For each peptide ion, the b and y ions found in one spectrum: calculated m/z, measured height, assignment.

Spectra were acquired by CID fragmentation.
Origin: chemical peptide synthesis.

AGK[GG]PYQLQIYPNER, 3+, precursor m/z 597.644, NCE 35
1276.668;10[b10] 1113.605;50[b9] 1032.547;40[y8] 1000.521;110[b8] 919.463;140[y7]
872.462;90[b7] 860.444;20[y13(2+)] 831.934;130[y12(2+)] 808.907;40[b13(2+)] 791.405;510[y6]
759.378;210[b6] 744.386;110[b12(2+)] 710.865;650[y11(2+)] 687.364;40[b11(2+)] 678.321;980[y5]
662.338;50[y10(2+)] 638.838;460[b10(2+)] 631.320;140[b5] 580.807;360[y9(2+)] 557.306;1000[b9(2+)]
516.777;370[y8(2+)] 515.257;740[y4] 500.764;530[b8(2+)] 468.257;50[b4] 460.235;170[y7(2+)]
436.735;230[b7(2+)] 418.204;60[y3] 396.206;70[y6(2+)] 380.193;40[b6(2+)] 371.204;500[b3]
339.664;160[y5(2+)] 316.164;20[b5(2+)] 304.162;20[y2] 258.132;80[y4(2+)] 234.632;10[b4(2+)]
175.119;20[y1]

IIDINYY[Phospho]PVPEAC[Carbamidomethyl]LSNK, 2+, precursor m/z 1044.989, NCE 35
1828.823;10[b15] 1747.776;10[y14] 1741.791;30[b14] 1634.692;260[y13] 1628.707;20[b13]
1520.649;290[y12] 1468.676;60[b12] 1397.639;40[b11] 1357.586;480[y11] 1171.543;350[b9]
1114.556;1000[y10] 1017.503;100[y9] 988.447;50[y16(2+)] 975.422;340[b7] 931.905;50[y15(2+)]
918.435;860[y8] 874.392;160[y14(2+)] 821.382;30[y7] 817.850;240[y13(2+)] 760.828;60[y12(2+)]
732.393;120[b6] 692.340;100[y6] 679.297;10[y11(2+)] 621.302;70[y5] 569.329;60[b5]
461.272;20[y4] 459.721;10[y8(2+)] 455.286;40[b4] 348.188;20[y3] 342.202;50[b3]

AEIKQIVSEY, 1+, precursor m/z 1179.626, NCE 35
998.552;1000[b9] 979.546;280[y8] 869.509;190[b8] 866.462;120[y7] 782.477;650[b7]
738.367;180[y6] 683.409;320[b6] 610.308;60[y5] 570.325;270[b5] 497.224;30[y4]
442.266;40[b4] 398.156;20[y3]

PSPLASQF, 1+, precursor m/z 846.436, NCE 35
749.383;40[y7] 681.357;300[b7] 662.351;1000[y6] 553.298;110[b6] 466.266;190[b5]
452.214;30[y4] 395.229;70[b4] 381.177;10[y3] 282.145;40[b3]

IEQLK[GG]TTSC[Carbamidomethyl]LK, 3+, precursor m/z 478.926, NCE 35
827.462;40[b6] 726.414;130[b5] 709.355;860[y6] 661.343;420[y10(2+)] 644.832;80[b10(2+)]
608.307;640[y5] 596.821;410[y9(2+)] 588.290;1000[b9(2+)] 532.792;290[y8(2+)] 508.275;220[b8(2+)]
507.260;950[y4] 484.277;230[b4] 464.759;290[b7(2+)] 420.228;120[y3] 414.235;200[b6(2+)]
371.193;370[b3] 363.711;440[b5(2+)] 355.181;400[y6(2+)] 304.657;60[y5(2+)] 260.197;20[y2]
254.133;10[y4(2+)] 243.134;570[b2] 147.113;40[y1]

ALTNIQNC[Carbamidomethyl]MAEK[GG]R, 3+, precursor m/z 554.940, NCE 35
915.435;20[b8] 908.408;10[y6] 796.388;20[y12(2+)] 748.377;90[y5] 744.850;30[b12(2+)]
739.846;1000[y11(2+)] 689.322;180[y10(2+)] 641.362;10[b6] 632.300;150[y9(2+)] 617.337;210[y4]
575.758;210[y8(2+)] 546.299;210[y3] 513.303;70[b5] 511.729;200[y7(2+)] 454.707;40[y6(2+)]
417.257;90[y2] 400.219;20[b4] 374.692;50[y5(2+)] 309.172;50[y4(2+)] 286.176;30[b3]
209.132;30[y2(2+)] 185.128;60[b2] 175.119;20[y1]

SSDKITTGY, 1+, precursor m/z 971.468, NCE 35
884.436;10[y8] 797.404;110[y7] 790.394;460[b8] 733.373;730[b7] 682.377;150[y6]
632.325;470[b6] 554.282;40[y5] 531.277;1000[b5] 441.198;10[y4] 418.193;220[b4]
340.150;20[y3] 290.098;10[b3]

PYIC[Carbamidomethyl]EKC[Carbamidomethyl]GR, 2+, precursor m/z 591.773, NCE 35
1085.487;80[y8] 1008.428;60[b8] 951.406;40[b7] 922.423;870[y7] 809.339;1000[y6]
791.376;140[b6] 663.281;140[b5] 649.309;310[y5] 543.247;780[y8(2+)] 534.238;150[b4]
520.266;320[y4] 504.717;60[b8(2+)] 476.207;30[b7(2+)] 461.715;710[y7(2+)] 405.173;160[y6(2+)]
396.191;30[b6(2+)] 392.171;260[y3] 374.207;140[b3] 261.123;460[b2] 232.140;70[y2]
175.119;40[y1]

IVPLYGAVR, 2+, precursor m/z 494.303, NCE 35
775.446;330[y7] 586.360;10[b5] 565.309;20[y5] 402.246;20[y4] 388.227;1000[y7(2+)]
345.224;20[y3] 274.187;20[y2] 213.160;80[b2]

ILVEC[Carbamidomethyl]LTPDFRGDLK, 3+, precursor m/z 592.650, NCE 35
1041.529;10[b9] 831.930;110[y14(2+)] 829.449;20[b7] 815.419;10[b14(2+)] 775.388;1000[y13(2+)]
758.877;120[b13(2+)] 728.401;20[b6] 725.853;280[y12(2+)] 661.332;120[y11(2+)] 615.317;20[b5]
581.317;40[y10(2+)] 524.775;60[y9(2+)] 474.251;60[y8(2+)] 455.286;10[b4] 368.211;60[y6(2+)]
326.244;20[b3] 260.197;60[y2] 227.175;100[b2]

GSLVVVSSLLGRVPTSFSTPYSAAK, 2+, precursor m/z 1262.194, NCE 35
1969.039;150[y19] 1888.054;530[b19] 1882.007;60[y18] 1794.975;70[y17] 1787.006;110[b18]
1699.974;210[b17] 1681.891;200[y16] 1568.807;370[y15] 1552.906;150[b16] 1511.785;130[y14]
1465.874;130[b15] 1364.826;40[b14] 1355.684;200[y13] 1267.773;120[b13] 1233.684;130[y24(2+)]
1190.168;40[y23(2+)] 1189.142;50[b24(2+)] 1168.705;1000[b12] 1159.563;60[y11] 1153.623;30[b23(2+)]
1133.626;70[y22(2+)] 1118.105;30[b22(2+)] 1084.092;70[y21(2+)] 1074.589;50[b21(2+)] 1058.515;120[y10]
1034.557;100[y20(2+)] 1012.604;40[b11] 993.057;30[b20(2+)] 985.023;100[y19(2+)] 971.483;120[y9]
955.582;70[b10] 944.531;20[b19(2+)] 941.507;60[y18(2+)] 897.991;40[y17(2+)] 894.007;20[b18(2+)]
850.491;20[b17(2+)] 842.498;30[b9] 841.449;20[y16(2+)] 824.415;170[y8] 784.907;10[y15(2+)]
776.956;40[b16(2+)] 756.396;20[y14(2+)] 737.383;110[y7] 733.440;20[b15(2+)] 729.414;20[b8]
682.917;10[b14(2+)] 678.346;10[y13(2+)] 642.382;40[b7] 636.335;470[y6] 628.812;10[y12(2+)]
584.856;30[b12(2+)] 555.350;30[b6] 539.282;50[y5] 456.282;50[b5] 376.219;20[y4]

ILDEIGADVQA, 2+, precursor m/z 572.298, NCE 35
1054.542;45[b10] 926.483;364[b9] 827.415;227[b8] 712.388;1000[b7] 673.352;227[y7]
641.350;91[b6] 584.329;500[b5] 560.267;591[y6] 503.246;45[y5] 471.245;682[b4]
432.209;636[y4] 342.202;91[b3] 317.182;91[y3] 218.114;182[y2]

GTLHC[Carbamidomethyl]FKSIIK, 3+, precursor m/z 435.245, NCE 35
895.507;36[y7] 844.413;36[b7] 716.318;91[b6] 588.408;200[y5] 579.310;345[b10(2+)]
573.329;1000[y9(2+)] 569.250;18[b5] 522.768;146[b9(2+)] 516.787;691[y8(2+)] 466.226;36[b8(2+)]
460.313;109[y4] 448.257;255[y7(2+)] 422.710;91[b7(2+)] 409.219;182[b4] 373.281;18[y3]
368.242;91[y6(2+)] 358.663;18[b6(2+)] 294.708;36[y5(2+)] 260.197;36[y2] 159.076;55[b2]
147.113;73[y1] 130.602;36[y2(2+)]